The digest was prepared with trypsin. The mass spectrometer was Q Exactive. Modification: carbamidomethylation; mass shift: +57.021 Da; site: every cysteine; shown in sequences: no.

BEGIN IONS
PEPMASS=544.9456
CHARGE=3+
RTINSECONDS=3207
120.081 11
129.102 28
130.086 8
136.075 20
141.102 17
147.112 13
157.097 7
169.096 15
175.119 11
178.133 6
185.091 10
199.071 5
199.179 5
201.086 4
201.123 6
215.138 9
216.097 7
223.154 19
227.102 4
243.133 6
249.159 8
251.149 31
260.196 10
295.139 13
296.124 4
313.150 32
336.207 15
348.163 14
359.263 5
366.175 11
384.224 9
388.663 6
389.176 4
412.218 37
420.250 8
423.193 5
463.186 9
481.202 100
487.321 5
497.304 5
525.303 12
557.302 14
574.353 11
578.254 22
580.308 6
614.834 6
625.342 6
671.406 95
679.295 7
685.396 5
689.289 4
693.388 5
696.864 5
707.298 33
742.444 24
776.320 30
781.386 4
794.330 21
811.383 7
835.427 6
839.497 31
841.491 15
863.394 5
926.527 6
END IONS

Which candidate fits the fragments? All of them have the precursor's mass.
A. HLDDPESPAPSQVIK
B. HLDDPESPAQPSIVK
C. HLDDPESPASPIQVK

Result: A, HLDDPESPAPSQVIK. Matches (b and y ions) = 17 for A, 14 for B and 14 for C.

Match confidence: 99%
Fragment annotation: 129.102 y1-H2O, 130.086 y1-NH3, 141.102 int(PA-CO), 147.112 y1, 157.097 int(SP-CO), 169.096 int(PA), 185.091 int(SP), 216.097 int(SQ), 223.154 a2, 227.102 int(PE), 251.149 b2, 260.196 y2, 295.139 int(PSQ-H2O), 313.150 int(PSQ), 336.207 y6^2+, 348.163 b3-H2O, 359.263 y3, 366.175 b3, 388.663 b7-H2O^2+, 412.218 int(PSQV), 420.250 y8^2+, 481.202 b4, 487.321 y4, 525.303 int(PSQVI), 574.353 y5, 578.254 b5, 580.308 int(PAPSQV), 671.406 y6, 689.289 b6-H2O, 707.298 b6, 742.444 y7, 776.320 b7-H2O, 794.330 b7, 839.497 y8, 926.527 y9